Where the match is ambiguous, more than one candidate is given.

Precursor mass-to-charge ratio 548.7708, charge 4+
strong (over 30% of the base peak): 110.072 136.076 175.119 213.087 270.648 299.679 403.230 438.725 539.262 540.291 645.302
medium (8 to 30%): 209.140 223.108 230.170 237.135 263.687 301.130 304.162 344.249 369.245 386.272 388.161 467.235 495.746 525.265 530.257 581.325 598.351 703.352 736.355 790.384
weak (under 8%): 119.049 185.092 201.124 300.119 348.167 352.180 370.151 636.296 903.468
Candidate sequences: {"(tmt)-RPDYDGGSPN(deam)LSYHVER": "very high, 98%"}
PTMs: a TMT 6/10/11-plex tag on the N-terminus and deamidation on N10
Matched intensity: 92%
Bond coverage: 13 of 16
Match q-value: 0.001
Protein match: Titin (Ttn, A2ASS6)
Taxon: Mus musculus
Observed mass: 2191.054 Da
Stretches of unproven order: P2-D3, Y4-D5, P9-N10
Assigned peaks: y1 (175.119) | y2 (304.162) | y3 (403.230) | y4 (540.291) | y4^2 (270.648) | y5 (703.352) | y5^2 (352.180) | y6 (790.384) | y7 (903.468) | b1 (386.272) | b3 (598.351) | b3^2 (299.679) | b5^2 (438.725) | b6^2 (467.235) | b7^2 (495.746) | b8^2 (539.262) | b10^2 (645.302) | b3-NH3 (581.325) | b8-H2O^2 (530.257) | b10-H2O^2 (636.296) | b12-H2O^2 (736.355) | internal SP (185.092) | internal LS (201.124) | internal HV-CO (209.140) | internal PD (213.087) | internal HV (237.135) | internal SPN(deam) (300.119) | internal YH (301.130) | internal SYH-H2O (370.151) | internal SYH (388.161) | immonium H (110.072) | immonium Y (136.076) | tag ion (230.170)

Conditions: The biological source of the sample is Mus musculus. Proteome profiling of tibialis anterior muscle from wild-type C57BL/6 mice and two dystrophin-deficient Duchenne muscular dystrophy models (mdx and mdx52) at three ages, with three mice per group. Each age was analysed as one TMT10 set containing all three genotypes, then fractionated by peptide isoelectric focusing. Experimental condition: strain: C57BL/6 background; material: tibialis anterior muscle; health: mixed: healthy and Duchenne muscular dystrophy models; time: 16 weeks of age; multiplexed genotypes: wild type, mdx, mdx52 (3 mice each); fraction: IEF fraction 49. Protease used: trypsin. MS/MS on Q Exactive, fragmentation by HCD.